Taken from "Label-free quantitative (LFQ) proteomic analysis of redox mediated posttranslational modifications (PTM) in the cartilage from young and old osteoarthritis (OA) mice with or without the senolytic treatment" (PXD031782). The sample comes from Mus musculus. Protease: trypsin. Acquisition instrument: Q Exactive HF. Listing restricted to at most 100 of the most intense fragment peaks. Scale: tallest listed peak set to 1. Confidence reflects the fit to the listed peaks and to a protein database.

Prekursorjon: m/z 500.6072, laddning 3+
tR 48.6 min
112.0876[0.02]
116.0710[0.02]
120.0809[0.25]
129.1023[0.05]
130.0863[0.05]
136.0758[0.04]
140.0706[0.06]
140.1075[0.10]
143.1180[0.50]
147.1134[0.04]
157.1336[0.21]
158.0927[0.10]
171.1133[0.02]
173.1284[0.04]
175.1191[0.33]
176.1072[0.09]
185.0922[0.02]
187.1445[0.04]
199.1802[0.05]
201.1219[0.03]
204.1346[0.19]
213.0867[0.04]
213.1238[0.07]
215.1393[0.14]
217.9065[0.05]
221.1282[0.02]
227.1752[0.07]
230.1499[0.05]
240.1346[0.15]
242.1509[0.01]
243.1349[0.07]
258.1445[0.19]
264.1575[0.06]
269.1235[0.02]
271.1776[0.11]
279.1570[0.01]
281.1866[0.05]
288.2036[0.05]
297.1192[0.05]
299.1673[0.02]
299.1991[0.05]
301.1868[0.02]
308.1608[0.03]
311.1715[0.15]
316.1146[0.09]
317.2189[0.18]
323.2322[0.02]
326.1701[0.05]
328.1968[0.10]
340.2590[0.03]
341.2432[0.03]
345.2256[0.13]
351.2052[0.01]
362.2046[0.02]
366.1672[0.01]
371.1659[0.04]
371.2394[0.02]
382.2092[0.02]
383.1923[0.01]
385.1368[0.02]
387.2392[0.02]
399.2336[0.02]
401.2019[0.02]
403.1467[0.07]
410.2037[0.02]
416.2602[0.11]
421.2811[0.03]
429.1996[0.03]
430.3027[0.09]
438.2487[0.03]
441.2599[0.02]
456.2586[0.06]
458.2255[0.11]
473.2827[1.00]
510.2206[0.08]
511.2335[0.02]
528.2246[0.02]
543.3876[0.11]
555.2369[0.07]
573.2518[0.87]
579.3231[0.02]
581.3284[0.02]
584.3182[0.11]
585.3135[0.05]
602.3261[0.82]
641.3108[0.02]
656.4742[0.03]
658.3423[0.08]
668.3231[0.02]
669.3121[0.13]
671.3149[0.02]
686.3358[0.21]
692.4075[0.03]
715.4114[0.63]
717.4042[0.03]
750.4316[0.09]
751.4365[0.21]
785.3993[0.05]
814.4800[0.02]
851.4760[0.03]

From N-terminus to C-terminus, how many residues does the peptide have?
The peptide has 14 residues.

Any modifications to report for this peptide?
Yes, it is modified: carbamidomethylation on the N-terminus.

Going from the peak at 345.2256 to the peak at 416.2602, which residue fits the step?
The gap comes to 71.0346. The residue that fits is alanine (A), residue mass 71.0371.

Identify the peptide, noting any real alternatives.
[Carbamidomethyl]-LSAEDLVLEGAGLR (prob. 0.90)

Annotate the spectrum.
175.12: y1, 288.20: y2, 345.23: y3, 416.26: y4, 473.28: y5, 602.33: y6, 715.41: y7, 814.48: y8, 171.11: b1, 258.14: b2, 458.23: b4, 573.25: b5, 686.34: b6, 785.40: b7, 158.09: y1-NH3, 271.18: y2-NH3, 328.20: y3-NH3, 399.23: y4-NH3, 456.26: y5-NH3, 584.32: y6-H2O, 240.13: b2-H2O, 311.17: b3-H2O, 555.24: b5-H2O, 668.32: b6-H2O, 143.12: a1, 230.15: a2, 301.19: a3, 658.34: a6, 215.14: internal LE-CO, 242.15: internal AGL, 243.13: internal LE, 316.11: internal AED, 403.15: internal SAED, 429.20: internal AEDL, 112.09: imm. R-NH3